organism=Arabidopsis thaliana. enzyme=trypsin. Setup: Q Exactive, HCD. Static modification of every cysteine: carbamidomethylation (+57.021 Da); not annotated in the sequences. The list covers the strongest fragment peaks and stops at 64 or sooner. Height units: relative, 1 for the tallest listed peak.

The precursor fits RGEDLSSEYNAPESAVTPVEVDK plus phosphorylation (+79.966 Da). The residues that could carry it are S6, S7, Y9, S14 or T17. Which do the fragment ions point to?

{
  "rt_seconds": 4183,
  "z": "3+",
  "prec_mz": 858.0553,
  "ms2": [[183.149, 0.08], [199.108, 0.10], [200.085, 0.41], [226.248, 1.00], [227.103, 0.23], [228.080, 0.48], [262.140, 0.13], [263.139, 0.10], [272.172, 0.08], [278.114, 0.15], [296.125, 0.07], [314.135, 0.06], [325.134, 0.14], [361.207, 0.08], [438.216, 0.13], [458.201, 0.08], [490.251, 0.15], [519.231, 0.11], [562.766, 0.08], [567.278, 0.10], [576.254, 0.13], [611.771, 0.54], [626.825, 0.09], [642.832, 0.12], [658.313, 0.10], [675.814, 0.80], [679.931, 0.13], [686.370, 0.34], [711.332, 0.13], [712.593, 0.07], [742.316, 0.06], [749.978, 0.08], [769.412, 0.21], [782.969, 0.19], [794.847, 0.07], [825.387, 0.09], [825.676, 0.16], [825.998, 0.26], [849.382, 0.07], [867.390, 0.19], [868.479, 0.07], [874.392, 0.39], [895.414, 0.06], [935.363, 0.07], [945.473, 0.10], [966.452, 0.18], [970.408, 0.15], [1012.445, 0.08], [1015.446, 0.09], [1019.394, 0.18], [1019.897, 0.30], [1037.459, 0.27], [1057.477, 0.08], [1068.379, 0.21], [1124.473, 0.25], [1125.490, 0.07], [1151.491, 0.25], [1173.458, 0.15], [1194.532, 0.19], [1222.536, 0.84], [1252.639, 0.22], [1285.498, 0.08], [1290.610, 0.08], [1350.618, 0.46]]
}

Compatible with y7 at 867.390 and y8 at 966.452: T17. Not compatible: S14. What is seen for b11²⁺ at 611.771, y12²⁺ at 675.814 and b11 at 1222.536 fits T17 and does not fit Y9. b11²⁺ at 611.771, y12²⁺ at 675.814 and b11 at 1222.536 can be matched with the modification on T17, but not with it on S7. The modification is assigned to T17: RGEDLSSEYNAPESAVT[Phospho]PVEVDK.

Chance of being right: 99%
Interpreted peaks:
y2 262.140
y3 361.207
y4 490.251
y6 686.370
y7 867.390
y8 966.452
y10²⁺ 562.766
y12 1350.618
y12²⁺ 675.814
y13²⁺ 711.332
b4 458.201
b6 658.313
b8 874.392
b9 1037.459
b9²⁺ 519.231
b10 1151.491
b10²⁺ 576.254
b11 1222.536
b11²⁺ 611.771
y7-H3PO4 769.412
y7-H2O 849.382
y8-H3PO4 868.479
y12-H3PO4 1252.639
y12-H3PO4²⁺ 626.825
b15-H2O²⁺ 794.847
b20-H3PO4²⁺ 1057.477
parent-H3PO4³⁺ 825.387
int. PE-CO 199.108
int. PE 227.103
int. YN 278.114
int. PES-H2O 296.125
int. PES 314.135